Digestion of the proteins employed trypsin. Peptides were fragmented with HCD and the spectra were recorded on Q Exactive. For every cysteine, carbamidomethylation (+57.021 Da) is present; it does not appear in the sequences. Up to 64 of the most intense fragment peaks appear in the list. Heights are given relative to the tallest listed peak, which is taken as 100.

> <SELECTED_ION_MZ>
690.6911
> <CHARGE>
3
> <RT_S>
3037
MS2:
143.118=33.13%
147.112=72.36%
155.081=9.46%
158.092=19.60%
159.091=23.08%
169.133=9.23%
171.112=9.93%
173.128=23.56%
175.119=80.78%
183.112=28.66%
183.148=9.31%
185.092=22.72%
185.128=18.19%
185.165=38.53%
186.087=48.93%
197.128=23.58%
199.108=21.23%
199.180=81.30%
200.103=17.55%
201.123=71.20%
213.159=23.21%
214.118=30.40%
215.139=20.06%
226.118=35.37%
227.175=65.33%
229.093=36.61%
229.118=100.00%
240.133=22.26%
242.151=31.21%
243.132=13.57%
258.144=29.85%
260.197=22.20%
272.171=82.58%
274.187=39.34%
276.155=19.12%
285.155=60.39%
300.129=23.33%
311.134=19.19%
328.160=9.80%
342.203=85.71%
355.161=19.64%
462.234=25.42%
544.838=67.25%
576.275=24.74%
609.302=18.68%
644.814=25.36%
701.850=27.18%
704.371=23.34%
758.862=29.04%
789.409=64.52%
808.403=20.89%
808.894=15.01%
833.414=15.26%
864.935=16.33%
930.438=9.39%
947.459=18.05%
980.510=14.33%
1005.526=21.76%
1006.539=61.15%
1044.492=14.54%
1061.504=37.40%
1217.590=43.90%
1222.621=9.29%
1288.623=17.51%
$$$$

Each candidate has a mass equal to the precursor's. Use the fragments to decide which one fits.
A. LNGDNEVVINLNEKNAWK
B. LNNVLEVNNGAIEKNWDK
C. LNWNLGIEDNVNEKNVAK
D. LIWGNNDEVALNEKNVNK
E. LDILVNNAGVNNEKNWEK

LDILVNNAGVNNEKNWEK, candidate E.

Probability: 0.99
Annotation: 147.112 y1; 159.091 imm. W; 201.123 a2; 229.118 b2; 258.144 y2-H2O; 276.155 y2; 300.129 NNA internal; 328.160 VNN internal; 342.203 b3; 462.234 y3; 576.275 y4; 609.302 y10++; 644.814 y11++; 704.371 y5; 758.862 y13++; 808.403 y14++; 833.414 y6; 864.935 y15++; 930.438 y7-NH3; 947.459 y7; 1061.504 y8; 1217.590 y10; 1288.623 y11